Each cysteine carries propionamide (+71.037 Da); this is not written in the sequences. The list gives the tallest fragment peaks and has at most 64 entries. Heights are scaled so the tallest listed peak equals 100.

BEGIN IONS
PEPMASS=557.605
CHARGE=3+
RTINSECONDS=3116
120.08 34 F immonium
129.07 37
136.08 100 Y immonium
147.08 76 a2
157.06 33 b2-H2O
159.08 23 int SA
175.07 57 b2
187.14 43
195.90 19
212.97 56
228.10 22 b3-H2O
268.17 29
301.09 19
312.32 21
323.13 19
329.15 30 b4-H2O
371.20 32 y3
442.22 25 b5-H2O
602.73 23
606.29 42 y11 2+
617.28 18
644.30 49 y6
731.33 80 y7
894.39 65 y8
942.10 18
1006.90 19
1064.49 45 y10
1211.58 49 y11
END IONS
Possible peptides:
  SSATIFGLYSSADHSK: good
Share of listed intensity explained: 70%
Protein's organism: Bos taurus
Neutral mass: 1669.793 Da
Stretches of unproven order: A3-I5, G7-L8, S11-D13, H14-K16

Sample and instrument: The sample was obtained from Bos taurus. Recorded for this sample: strain: German Holstein; material: kidney cortex and medulla; medium: total mixed ration, 15% crude protein. The protease used was trypsin. Tandem mass spectra were obtained on Q Exactive HF.